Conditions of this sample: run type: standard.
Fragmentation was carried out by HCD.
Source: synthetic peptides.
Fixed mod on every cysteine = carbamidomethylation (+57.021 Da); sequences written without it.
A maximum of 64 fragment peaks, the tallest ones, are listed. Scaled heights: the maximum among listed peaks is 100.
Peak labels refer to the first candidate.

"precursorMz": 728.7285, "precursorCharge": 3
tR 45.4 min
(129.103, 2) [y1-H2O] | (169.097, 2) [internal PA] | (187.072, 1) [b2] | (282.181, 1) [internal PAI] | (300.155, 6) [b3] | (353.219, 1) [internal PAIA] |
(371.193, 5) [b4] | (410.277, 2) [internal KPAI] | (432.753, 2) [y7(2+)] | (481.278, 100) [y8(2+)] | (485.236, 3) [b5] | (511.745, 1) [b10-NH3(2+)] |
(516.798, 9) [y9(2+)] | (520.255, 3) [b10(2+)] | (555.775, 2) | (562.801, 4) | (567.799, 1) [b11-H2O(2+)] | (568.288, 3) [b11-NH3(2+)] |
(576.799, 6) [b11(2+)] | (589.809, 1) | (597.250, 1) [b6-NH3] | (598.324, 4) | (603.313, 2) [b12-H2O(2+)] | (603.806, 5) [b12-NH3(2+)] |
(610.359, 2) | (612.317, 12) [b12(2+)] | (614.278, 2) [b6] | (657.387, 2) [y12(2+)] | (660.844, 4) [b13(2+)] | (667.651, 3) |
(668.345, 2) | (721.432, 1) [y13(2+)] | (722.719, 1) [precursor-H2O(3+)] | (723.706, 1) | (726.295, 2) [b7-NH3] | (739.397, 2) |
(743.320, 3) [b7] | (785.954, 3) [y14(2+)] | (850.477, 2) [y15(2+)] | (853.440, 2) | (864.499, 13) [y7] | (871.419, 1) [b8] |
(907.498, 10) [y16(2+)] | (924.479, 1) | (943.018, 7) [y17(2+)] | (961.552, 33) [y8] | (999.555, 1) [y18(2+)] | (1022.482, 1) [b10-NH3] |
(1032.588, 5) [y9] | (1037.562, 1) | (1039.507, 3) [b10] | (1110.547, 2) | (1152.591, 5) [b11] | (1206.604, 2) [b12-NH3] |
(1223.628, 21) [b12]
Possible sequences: {"ADLANEEKPAIAPPVFVFQK": "near certain, 99%"}
Modifications: none
Precursor mass error: +0.5 ppm
Bond coverage: 11 of 19
Observed mass: 2183.164 Da
Residues the ladder does not order: A1-D2, P9-A10, P14-K20